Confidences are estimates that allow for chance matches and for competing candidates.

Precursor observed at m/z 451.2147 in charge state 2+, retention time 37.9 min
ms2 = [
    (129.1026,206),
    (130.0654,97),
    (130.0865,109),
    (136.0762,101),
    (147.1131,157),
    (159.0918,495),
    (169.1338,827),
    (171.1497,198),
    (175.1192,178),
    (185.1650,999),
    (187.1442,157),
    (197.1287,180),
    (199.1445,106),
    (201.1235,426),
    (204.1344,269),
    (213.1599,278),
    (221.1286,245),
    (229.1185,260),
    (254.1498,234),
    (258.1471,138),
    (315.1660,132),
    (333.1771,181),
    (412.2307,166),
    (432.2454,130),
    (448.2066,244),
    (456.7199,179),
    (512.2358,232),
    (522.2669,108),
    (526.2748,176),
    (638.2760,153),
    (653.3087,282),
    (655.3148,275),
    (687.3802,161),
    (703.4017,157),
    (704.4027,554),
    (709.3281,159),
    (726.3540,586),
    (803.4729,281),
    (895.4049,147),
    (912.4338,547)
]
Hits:
* TFMYSPR: 65%
Annotation: 653.3087: y5 | 221.1286: a2 | 175.1192: y1 | 522.2669: y4 | 136.0762: immonium Y

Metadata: Taxonomy: Moorella thermoacetica ATCC 39073. Sample conditions: strain: ATCC 39073. Protein digestion was performed with trypsin. The fragmentation method was HCD, and the measurements were made on Orbitrap Fusion Lumos.